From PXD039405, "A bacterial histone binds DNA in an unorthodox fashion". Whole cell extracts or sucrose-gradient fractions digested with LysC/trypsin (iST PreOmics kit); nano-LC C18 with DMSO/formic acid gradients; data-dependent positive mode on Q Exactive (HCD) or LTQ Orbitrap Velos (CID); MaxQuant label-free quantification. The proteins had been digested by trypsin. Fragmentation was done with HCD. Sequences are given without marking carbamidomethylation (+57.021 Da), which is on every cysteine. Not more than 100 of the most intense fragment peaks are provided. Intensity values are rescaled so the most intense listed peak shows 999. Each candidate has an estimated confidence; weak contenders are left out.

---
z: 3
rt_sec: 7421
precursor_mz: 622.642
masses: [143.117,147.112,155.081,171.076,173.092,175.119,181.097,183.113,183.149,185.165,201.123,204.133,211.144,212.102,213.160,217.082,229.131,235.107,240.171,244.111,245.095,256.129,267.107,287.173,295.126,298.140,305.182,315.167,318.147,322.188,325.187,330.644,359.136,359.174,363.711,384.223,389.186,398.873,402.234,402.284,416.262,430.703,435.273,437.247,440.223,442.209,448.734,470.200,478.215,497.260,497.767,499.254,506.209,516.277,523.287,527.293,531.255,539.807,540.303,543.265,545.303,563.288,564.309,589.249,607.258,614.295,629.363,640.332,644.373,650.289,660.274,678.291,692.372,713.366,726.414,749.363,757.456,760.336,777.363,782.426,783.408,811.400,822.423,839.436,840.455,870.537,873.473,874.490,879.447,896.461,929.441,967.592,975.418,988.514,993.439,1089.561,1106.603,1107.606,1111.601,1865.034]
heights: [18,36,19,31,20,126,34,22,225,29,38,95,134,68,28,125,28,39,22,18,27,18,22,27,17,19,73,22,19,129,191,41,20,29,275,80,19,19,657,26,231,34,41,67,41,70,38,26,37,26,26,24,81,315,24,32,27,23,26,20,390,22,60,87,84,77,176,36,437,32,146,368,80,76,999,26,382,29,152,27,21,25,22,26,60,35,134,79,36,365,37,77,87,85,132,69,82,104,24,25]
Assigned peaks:
y1	147.11
y2	204.13
y3	305.18
y4	402.23
y5	516.28
y6	629.36
y7	726.41
y7++	363.71
y8	873.47
y8++	437.25
y9	988.51
y10	1089.56
y15++	811.40
b2	245.10
b3	359.14
b4	506.21
b5	607.26
b6	678.29
b7	777.36
b9	993.44
y3-H2O	287.17
y4-H2O	384.22
y5-NH3	499.25
b2-CH4SO	181.10
b4-CH4SO	442.21
b5-H2O	589.25
b6-CH4SO	614.30
b6-H2O	660.27
b7-CH4SO	713.37
b7-NH3	760.34
b9-CH4SO	929.44
b9-H2O	975.42
a4	478.22
a7	749.36
internal TA-H2O	155.08
internal TA	173.09
internal VT-H2O	183.11
internal PL-CO	183.15
internal VT	201.12
internal PL	211.14
internal PN	212.10
internal TD	217.08
internal PTG	256.13
internal PLN	325.19
internal PNF	359.17
internal PLNPT	523.29
internal PNFTA	531.26
Hits:
1. M(ox)PNFTAVTDFPLNPTGK	99%
Modifications: oxidation on M1; Elemental formula: C84H128N20O26S; Theoretical neutral mass: 1864.9029 Da; Bond coverage: 15 of 16; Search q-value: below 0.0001; Measured neutral mass: 1864.904 Da
Probable co-eluting peptide: LAHIEQFGPILVEGLAR (3+, m/z 621.69): y1 175.12, b3 322.19, y4 416.26, b4 435.27, y5 545.30, y6 644.37, b6 692.37, y7 757.46, b7 839.44, y8 870.54, b8 896.46, y9 967.59, b10 1106.60